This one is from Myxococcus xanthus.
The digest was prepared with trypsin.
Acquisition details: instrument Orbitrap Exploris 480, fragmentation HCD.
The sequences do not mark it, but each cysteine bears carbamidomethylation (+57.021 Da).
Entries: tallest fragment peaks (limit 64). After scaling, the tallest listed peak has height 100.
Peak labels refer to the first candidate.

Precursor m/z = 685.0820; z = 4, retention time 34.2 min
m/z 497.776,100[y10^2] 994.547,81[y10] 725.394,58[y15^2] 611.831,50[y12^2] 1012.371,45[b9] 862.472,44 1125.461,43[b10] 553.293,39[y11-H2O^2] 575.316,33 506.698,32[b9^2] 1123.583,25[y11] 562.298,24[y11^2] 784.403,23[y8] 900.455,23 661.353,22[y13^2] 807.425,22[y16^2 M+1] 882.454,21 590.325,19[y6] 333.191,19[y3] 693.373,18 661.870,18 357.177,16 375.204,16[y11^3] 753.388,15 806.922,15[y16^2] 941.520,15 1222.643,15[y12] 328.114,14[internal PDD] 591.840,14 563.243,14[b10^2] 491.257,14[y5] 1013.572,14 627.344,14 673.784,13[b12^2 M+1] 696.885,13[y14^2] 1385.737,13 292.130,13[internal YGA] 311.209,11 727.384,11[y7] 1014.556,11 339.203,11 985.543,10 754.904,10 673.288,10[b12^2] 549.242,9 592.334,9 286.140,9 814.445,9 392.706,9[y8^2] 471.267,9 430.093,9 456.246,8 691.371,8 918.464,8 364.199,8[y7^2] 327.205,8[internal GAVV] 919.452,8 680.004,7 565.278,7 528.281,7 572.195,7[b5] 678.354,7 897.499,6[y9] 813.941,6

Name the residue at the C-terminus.
It is arginine (R).

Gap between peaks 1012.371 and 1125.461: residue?
The spacing of 113.090 matches leucine or isoleucine (L/I), whose residue mass is 113.084.

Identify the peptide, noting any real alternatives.
MMGHDLPDDLYGAVVEPLGHVSAASR
Conf.: near certain
Looks chimeric with: ADVAAHITGTVWK, 2+, precursor 684.87. Ions: 286.140 -> b3 | 357.177 -> b4 | 678.354 -> b7 | 941.520 -> y8